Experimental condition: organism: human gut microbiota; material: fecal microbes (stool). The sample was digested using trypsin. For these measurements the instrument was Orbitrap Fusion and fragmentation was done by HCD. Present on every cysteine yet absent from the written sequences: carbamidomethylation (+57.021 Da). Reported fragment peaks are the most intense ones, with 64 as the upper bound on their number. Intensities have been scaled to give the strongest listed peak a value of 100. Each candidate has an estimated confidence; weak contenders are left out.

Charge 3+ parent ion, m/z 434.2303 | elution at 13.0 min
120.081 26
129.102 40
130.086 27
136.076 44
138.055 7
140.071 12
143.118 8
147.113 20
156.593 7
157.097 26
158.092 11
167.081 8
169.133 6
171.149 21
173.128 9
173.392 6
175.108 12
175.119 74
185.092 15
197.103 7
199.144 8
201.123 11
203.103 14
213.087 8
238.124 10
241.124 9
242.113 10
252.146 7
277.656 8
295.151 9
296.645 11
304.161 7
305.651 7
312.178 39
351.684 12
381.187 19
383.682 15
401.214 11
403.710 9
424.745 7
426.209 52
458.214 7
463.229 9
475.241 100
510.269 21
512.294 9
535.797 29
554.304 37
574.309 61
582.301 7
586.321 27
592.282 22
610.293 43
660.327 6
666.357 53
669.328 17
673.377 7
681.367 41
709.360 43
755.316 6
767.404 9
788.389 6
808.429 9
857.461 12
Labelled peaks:
mz,ion
175.12,y1
312.18,y2
156.59,y2++
475.24,y3
238.12,y3++
574.31,y4
673.38,y5
857.46,y7
535.80,y9++
586.32,y10++
158.09,y1-NH3
295.15,y2-NH3
458.21,y3-NH3
213.09,b2-H2O
426.21,b4-H2O
610.29,b6-H2O
305.65,b6-H2O++
709.36,b7-H2O
808.43,b8-H2O
203.10,a2
157.10,internal PS-CO
167.08,internal PS-H2O
171.15,internal VV-CO
185.09,internal PS
199.14,internal VV
136.08,Y immonium
Assignment: ETGRPSVVYHR (very strong, 99%)
Modifications: none
Chemical formula: C56H89N19O17
Precursor mass error: +0.5 ppm
Observed mass: 1299.669 Da